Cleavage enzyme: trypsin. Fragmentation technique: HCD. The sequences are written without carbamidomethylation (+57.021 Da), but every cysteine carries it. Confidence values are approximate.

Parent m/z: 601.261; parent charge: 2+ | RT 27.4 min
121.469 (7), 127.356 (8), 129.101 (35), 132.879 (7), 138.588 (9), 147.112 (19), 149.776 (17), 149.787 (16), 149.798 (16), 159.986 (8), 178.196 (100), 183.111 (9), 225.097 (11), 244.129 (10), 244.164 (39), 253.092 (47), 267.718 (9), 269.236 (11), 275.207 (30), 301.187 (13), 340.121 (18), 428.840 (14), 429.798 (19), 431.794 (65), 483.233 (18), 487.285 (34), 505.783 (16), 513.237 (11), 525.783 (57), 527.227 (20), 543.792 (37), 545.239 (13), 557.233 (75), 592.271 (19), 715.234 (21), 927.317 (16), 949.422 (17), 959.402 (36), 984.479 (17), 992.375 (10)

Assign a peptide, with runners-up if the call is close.
1. DHSMEDPDKK (99%)

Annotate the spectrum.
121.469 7 unknown
127.356 8 unknown
129.101 35 y1-H2O+
132.879 7 unknown
138.588 9 unknown
147.112 19 y1+
149.776 17 unknown
149.787 16 unknown
149.798 16 unknown
159.986 8 unknown
178.196 100 unknown
183.111 9 unknown
225.097 11 a2+
244.129 10 unknown
244.164 39 unknown
253.092 47 b2+
267.718 9 unknown
269.236 11 unknown
275.207 30 y2+
301.187 13 unknown
340.121 18 b3+
428.840 14 unknown
429.798 19 unknown
431.794 65 unknown
483.233 18 unknown
487.285 34 y4+
505.783 16 unknown
513.237 11 unknown
525.783 57 unknown
527.227 20 unknown
543.792 37 unknown
545.239 13 unknown
557.233 75 unknown
592.271 19 unknown
715.234 21 b6+
927.317 16 b8+
949.422 17 y8+
959.402 36 unknown
984.479 17 unknown
992.375 10 unknown

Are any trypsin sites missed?
Yes; the enzyme missed 1, after K9.

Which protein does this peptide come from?
(E3-independent) E2 ubiquitin-conjugating enzyme (UBE2O, Q9C0C9), residues 409 to 418.